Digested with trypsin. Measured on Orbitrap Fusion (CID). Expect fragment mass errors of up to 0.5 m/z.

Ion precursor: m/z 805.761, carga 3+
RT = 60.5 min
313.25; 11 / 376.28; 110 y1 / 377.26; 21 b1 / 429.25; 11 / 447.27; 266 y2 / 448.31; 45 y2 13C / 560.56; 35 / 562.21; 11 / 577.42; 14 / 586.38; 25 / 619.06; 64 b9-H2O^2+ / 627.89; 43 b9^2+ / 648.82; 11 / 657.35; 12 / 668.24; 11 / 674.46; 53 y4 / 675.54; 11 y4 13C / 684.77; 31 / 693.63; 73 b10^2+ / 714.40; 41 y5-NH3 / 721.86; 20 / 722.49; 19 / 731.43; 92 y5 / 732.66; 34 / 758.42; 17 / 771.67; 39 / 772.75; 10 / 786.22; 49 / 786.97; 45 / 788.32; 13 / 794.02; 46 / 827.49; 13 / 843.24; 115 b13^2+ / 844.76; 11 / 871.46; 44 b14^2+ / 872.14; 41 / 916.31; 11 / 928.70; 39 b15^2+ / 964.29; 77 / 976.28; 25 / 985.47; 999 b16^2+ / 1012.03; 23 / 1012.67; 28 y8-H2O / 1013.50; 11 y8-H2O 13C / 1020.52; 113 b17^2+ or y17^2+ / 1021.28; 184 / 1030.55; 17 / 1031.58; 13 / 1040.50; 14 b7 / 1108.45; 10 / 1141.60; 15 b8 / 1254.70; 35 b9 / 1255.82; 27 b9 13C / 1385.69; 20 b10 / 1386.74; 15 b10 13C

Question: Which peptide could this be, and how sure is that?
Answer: (tmt)-FSLSC(cam)SETLMGELGNIAK(tmt) - 99%

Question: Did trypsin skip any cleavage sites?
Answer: Missed cleavages: none.

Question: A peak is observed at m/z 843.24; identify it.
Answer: The annotation at m/z 843.24 is b13^2+, which stands for the first 13 residues (FSLSCSETLMGEL), charge 2+.

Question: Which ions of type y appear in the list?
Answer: y1, y2, y4 and y5.

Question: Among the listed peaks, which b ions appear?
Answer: b1, b7, b8, b9, b10, b13, b14, b15 and b16.